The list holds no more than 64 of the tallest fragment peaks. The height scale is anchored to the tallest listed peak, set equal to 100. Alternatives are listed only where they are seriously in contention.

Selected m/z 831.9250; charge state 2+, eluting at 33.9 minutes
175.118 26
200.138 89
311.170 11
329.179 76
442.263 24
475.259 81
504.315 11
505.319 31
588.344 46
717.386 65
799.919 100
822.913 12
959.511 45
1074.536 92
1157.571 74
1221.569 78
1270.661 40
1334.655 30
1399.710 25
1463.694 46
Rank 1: AKEIM[+15.9949]DELEIAQTR
Certainty: 99%
Other possibilities: none in contention
Modified residues: oxidation on M5
Share of listed intensity explained: 93%
Measured neutral mass: 1661.835 Da
Fragment annotation:
799.919,precursor-CH4SO++
1074.536,y9
200.138,b2
475.259,y4
1221.569,y10
329.179,b3
1157.571,y10-CH4SO
717.386,y6
588.344,y5
1463.694,y12
959.511,y8
1270.661,y11-CH4SO
1334.655,y11
175.118,y1
442.263,b4
822.913,precursor-H2O++
311.170,b3-H2O

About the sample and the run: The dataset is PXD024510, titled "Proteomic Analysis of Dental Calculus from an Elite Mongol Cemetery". Experimental condition: organism: Homo sapiens; material: dental calculus (archaeological); extract: SP3 protein extraction, trypsin digest. Digestion was done with trypsin. For these measurements the instrument was Q Exactive.